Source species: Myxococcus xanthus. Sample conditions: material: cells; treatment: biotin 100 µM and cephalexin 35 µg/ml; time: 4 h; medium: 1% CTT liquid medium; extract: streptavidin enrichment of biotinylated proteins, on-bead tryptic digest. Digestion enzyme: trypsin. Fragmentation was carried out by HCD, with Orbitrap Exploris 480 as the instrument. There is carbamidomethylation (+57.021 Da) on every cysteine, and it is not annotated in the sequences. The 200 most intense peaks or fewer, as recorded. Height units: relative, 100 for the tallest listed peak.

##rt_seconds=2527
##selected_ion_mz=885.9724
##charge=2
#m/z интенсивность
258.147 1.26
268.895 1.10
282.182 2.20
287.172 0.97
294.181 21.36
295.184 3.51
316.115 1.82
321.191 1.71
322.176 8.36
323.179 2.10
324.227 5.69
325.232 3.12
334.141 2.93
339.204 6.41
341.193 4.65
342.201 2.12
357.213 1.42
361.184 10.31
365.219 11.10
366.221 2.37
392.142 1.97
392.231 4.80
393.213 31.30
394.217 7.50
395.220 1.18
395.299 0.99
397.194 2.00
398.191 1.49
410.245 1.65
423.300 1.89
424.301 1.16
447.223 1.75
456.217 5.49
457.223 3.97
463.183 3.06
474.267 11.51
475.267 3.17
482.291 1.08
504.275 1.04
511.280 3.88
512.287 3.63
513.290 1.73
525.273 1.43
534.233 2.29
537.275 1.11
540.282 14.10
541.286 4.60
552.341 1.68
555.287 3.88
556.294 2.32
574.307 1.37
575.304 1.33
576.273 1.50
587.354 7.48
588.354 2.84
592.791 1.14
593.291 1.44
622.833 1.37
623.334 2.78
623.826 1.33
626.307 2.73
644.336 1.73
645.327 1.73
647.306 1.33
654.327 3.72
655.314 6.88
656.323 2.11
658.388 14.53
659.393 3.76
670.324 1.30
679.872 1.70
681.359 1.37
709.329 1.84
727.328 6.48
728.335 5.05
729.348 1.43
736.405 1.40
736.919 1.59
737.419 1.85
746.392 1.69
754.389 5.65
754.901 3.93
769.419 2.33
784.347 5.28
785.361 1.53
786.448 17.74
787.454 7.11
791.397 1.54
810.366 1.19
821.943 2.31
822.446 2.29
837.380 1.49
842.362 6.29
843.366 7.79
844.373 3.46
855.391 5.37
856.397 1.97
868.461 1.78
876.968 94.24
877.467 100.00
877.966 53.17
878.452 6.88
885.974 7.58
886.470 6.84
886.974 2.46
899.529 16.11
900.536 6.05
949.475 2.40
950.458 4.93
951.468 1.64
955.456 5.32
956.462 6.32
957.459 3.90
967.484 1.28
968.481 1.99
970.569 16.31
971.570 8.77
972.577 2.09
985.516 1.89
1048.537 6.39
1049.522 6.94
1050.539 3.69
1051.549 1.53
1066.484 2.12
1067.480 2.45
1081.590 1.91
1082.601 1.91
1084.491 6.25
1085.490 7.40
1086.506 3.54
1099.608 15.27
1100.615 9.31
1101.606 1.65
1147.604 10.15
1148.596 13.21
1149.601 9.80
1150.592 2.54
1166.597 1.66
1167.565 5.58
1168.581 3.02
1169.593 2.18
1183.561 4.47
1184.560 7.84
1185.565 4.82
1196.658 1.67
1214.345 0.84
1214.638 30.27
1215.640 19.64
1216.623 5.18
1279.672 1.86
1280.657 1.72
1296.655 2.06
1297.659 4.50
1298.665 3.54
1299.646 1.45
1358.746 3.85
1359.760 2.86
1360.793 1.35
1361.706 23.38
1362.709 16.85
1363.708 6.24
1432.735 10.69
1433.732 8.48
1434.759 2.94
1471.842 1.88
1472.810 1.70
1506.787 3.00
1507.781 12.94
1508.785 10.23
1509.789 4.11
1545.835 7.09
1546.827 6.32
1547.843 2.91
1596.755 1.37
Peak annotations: 282.182 [PLA internal] | 316.115 [DEA internal] | 321.191 [b3-H2O] | 322.176 [b3-NH3] | 323.179 [b3-NH3 iso1] | 334.141 [AFD internal] | 339.204 [b3] | 342.201 [IID internal] | 361.184 [y3] | 392.231 [b4-H2O] | 393.213 [b4-NH3] | 394.217 [b4-NH3 iso1] | 395.220 [b4-NH3 iso2] | 410.245 [b4] | 447.223 [LAFD internal] | 463.183 [AFDE internal] | 474.267 [y4] | 475.267 [y4 iso1] | 540.282 [b5-NH3] | 541.286 [b5-NH3 iso1] | 587.354 [y5] | 588.354 [y5 iso1] | 654.327 [b6-H2O] | 655.314 [b6-NH3] | 656.323 [b6-NH3 iso1] | 658.388 [y6] | 659.393 [y6 iso1] | 681.359 [y12^2+] | 769.419 [y7-NH3] | 784.347 [b7-NH3] | 786.448 [y7] | 787.454 [y7 iso1] | 821.943 [y15^2+] | 822.446 [y15^2+ iso1] | 855.391 [b8-NH3] | 856.397 [b8-NH3 iso1] | 876.968 [p-H2O^2+] | 877.467 [p-H2O^2+ iso1] | 877.966 [p-H2O^2+ iso2] | 885.974 [p^2+] | 886.470 [p^2+ iso1] | 886.974 [p^2+ iso2] | 899.529 [y8] | 900.536 [y8 iso1] | 967.484 [b9-H2O] | 968.481 [b9-NH3] | 970.569 [y9] | 971.570 [y9 iso1] | 972.577 [y9 iso2] | 1081.590 [y10-H2O] | 1082.601 [y10-H2O iso1] | 1099.608 [y10] | 1100.615 [y10 iso1] | 1166.597 [b11-H2O] | 1167.565 [b11-NH3] | 1214.638 [y11] | 1215.640 [y11 iso1] | 1279.672 [b12-H2O] | 1280.657 [b12-NH3] | 1361.706 [y12] | 1362.709 [y12 iso1] | 1363.708 [y12 iso2] | 1432.735 [y13] | 1433.732 [y13 iso1] | 1507.781 [b14-H2O] | 1508.785 [b14-H2O iso1] | 1509.789 [b14-H2O iso2] | 1545.835 [y14] | 1546.827 [y14 iso1] | 1547.843 [y14 iso2]
Proposed sequence: QPLAFDEALQAIIDAR, probability 0.99
PTMs: none
Chemical formula: C79H127N21O25
Theoretical neutral mass: 1769.9312 Da
Intensity explained: 67%
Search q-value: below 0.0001
Protein match: Uncharacterized protein (MXAN_7136, Q1CWH4)
Protein positions: 184-199
Stretches of unproven order: D14-R16